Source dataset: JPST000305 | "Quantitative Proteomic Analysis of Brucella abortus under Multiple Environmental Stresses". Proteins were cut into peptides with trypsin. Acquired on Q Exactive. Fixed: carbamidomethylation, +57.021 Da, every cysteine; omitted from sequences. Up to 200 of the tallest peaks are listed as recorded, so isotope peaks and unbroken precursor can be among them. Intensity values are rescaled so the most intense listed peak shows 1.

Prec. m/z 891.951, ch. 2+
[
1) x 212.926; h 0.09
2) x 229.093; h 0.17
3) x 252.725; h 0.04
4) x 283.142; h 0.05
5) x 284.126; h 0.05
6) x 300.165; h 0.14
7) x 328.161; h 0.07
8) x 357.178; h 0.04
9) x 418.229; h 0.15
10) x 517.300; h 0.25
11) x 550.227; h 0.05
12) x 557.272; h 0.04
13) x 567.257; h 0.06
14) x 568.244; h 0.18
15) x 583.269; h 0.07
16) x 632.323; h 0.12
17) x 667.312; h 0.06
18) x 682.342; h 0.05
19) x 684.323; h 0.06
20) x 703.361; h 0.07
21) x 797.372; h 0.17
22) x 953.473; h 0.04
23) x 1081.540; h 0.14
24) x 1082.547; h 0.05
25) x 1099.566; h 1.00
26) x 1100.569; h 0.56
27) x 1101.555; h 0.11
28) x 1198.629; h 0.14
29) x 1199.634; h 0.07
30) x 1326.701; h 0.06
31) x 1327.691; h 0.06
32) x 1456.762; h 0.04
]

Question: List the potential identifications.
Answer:
1. GGNVEGAVPGEIADVN(deam)GVK | 0.90

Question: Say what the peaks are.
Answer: b3 at 229.09; int(PGE) at 284.13; a4 at 300.17; b4 at 328.16; int(VEGA) at 357.18; y4 at 418.23; y5 at 517.30; b7-18 at 567.26; int(PGEIAD) at 583.27; y6 at 632.32; b8 at 684.32; y7 at 703.36; y11-18 at 1081.54; y11-18 13C at 1082.55; y11 at 1099.57; y11 13C at 1100.57; y12 at 1198.63; y12 13C at 1199.63; y14 at 1326.70

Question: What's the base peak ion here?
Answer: The signal at m/z 1099.566 is annotated y11: the last 11 residues (PGEIADVNGVK), charge 1+.

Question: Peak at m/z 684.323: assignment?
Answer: Ion b8 is the peak at m/z 684.323: the first 8 residues (GGNVEGAV), charge 1+.